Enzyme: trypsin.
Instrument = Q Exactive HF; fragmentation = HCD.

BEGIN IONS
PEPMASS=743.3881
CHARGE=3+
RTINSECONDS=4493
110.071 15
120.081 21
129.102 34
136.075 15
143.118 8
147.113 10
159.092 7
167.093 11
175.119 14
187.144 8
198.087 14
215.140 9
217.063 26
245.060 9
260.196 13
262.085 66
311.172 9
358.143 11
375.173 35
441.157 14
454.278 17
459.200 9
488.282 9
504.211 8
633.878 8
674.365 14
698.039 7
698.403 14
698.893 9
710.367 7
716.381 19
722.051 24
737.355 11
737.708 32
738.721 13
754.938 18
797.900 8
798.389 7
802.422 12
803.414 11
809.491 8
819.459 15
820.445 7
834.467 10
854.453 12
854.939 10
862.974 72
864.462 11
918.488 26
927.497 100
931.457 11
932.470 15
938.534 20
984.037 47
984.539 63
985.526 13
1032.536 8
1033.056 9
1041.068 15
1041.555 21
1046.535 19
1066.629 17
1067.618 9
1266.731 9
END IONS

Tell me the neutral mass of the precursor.
M = (m/z − 1.00728) × 3 = 2227.142 Da.

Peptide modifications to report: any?
Yes. Reportable: oxidation on M1 and carbamidomethylation on H16.

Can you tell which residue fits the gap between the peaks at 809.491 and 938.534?
The gap is 129.043, which matches glutamate (E), residue mass 129.043.

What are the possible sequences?
  M[+15.9949]NLESEIESLKEELIH[+57.0215]LK (probable)

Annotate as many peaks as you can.
110.071 is immonium H, 129.102 is y1-H2O, 147.113 is y1, 198.087 is b2-CH4SO, 245.060 is b2-NH3, 260.196 is y2, 262.085 is b2, 311.172 is b3-CH4SO, 358.143 is b3-NH3, 375.173 is b3, 454.278 is y3, 504.211 is b4, 633.878 is y10++, 698.403 is y11++, 722.051 is prec-CH4SO+++, 737.708 is prec-NH3+++, 754.938 is y12++, 809.491 is y6, 819.459 is y13++, 854.453 is y14-NH3++, 862.974 is y14++, 918.488 is y15-H2O++, 927.497 is y15++, 938.534 is y7, 984.037 is y16++, 984.539 is y16++ 13C, 1032.536 is b17-H2O++, 1041.068 is y17++, 1066.629 is y8, 1266.731 is y10

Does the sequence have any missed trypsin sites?
Count: 1. Location: after K11.

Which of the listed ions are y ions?
y1, y2, y3, y6, y7, y8, y10, y11, y12, y13, y14, y15, y16 and y17.